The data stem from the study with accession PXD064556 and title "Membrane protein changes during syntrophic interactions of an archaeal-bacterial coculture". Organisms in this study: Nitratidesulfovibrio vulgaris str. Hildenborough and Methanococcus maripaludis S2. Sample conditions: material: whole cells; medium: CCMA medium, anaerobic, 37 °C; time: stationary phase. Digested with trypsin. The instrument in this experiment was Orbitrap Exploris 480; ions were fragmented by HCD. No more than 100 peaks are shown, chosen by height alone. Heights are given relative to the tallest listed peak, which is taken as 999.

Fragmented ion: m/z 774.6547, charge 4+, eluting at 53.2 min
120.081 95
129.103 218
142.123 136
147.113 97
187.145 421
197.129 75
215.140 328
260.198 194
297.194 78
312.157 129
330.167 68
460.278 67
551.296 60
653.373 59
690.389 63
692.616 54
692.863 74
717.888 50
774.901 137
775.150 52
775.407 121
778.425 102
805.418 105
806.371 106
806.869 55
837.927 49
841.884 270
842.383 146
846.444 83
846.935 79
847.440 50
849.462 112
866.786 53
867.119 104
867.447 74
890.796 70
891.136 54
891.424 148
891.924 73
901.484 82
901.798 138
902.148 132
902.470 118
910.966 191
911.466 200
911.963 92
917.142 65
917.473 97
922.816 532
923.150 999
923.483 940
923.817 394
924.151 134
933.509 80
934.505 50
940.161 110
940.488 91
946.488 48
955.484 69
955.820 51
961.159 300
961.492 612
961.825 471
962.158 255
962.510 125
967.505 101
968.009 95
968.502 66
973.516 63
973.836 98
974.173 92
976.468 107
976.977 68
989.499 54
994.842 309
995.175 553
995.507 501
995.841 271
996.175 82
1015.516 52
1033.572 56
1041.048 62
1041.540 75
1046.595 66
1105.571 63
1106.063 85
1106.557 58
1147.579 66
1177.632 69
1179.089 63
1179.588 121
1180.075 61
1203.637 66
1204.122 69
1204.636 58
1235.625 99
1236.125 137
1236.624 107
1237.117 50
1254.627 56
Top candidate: ITDPAKLM(+15.99)EFIEQEEKMLKDMVAEIK
Confidence: 99%
Next best: n/a
Modified residues: oxidation on M8
Molecular formula: C136H227N31O44S3
Theoretical neutral mass: 3094.5640 Da
Error: +8.3 ppm
Intensity explained: 71%
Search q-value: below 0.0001
Precursor neutral mass: 3094.590 Da
What each peak is:
imm. F 120.081
y1-H2O 129.103
y1 147.113
a2 187.145
b2-H2O 197.129
b2 215.140
y2 260.198
int. PAK 297.194
b3-H2O 312.157
b3 330.167
y4 460.278
y11++ 653.373
y6 690.389
y12++ 717.888
y7 805.418
y14-NH3++ 837.927
y14++ 846.444
y21+++ 866.786
y21+++ 13C 867.119
y21+++ 13C2 867.447
y15++ 910.966
y15++ 13C 911.466
y15++ 13C2 911.963
y23+++ 922.816
y23+++ 13C 923.150
y23+++ 13C2 923.483
y23+++ 13C3 923.817
y8 933.509
y8 13C 934.505
y24+++ 961.159
y24+++ 13C 961.492
y24+++ 13C2 961.825
y24+++ 13C3 962.158
y16++ 967.505
y16++ 13C 968.009
y25+++ 994.842
y25+++ 13C 995.175
y25+++ 13C2 995.507
y25+++ 13C3 995.841
b9 1015.516
y17++ 1041.048
y9 1046.595
y18++ 1105.571
y18++ 13C 1106.063
y18++ 13C2 1106.557
y10 1177.632
y19++ 1179.089
y19++ 13C 1179.588
y20++ 1235.625
y20++ 13C 1236.125
y20++ 13C2 1236.624
y20++ 13C3 1237.117